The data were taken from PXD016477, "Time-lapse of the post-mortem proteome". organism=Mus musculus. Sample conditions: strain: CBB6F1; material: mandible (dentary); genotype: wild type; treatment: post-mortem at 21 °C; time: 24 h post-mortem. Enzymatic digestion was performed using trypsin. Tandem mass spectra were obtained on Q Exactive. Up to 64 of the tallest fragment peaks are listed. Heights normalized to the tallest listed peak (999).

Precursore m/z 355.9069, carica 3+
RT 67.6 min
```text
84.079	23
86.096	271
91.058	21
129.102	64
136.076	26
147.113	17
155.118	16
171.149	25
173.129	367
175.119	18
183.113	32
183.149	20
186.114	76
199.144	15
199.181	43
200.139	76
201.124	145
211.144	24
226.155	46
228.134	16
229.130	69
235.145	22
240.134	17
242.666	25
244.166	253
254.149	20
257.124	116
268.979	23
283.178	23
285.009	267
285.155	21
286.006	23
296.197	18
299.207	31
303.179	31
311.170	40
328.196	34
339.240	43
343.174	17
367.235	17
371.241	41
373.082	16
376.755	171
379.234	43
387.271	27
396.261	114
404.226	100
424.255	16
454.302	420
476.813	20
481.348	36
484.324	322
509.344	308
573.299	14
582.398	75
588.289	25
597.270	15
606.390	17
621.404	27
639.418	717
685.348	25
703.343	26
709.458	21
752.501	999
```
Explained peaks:
ion	m/z
y1	147.113
y2	244.166
y4	454.302
y5	582.398
y6	639.418
y7	752.501
y7^2	376.755
y9^2	476.813
b2	201.124
b7	709.458
y1-18	129.102
y2-18	226.155
y3-18	339.240
b2-18	183.113
b3-18	296.197
a2	173.129
internal-PL-28	183.149
internal-PL	211.144
internal-GKP	283.178
internal-LGK	299.207
internal-LGKP	396.261
imm. L/I	86.096
Proposed peptide: ISILGKPLPK
Estimated confidence: 99%
Chemical formula: C51H92N12O12
Precursor mass error: +2.9 ppm
Share of listed intensity explained: 64%
Bond coverage: 9 of 9
Protein match: Titin (Ttn, A2ASS6)
Residues: 22190-22199
Organism: Mus musculus
Cleavage: one end was not made by the enzyme
Residues whose order the peaks leave open: none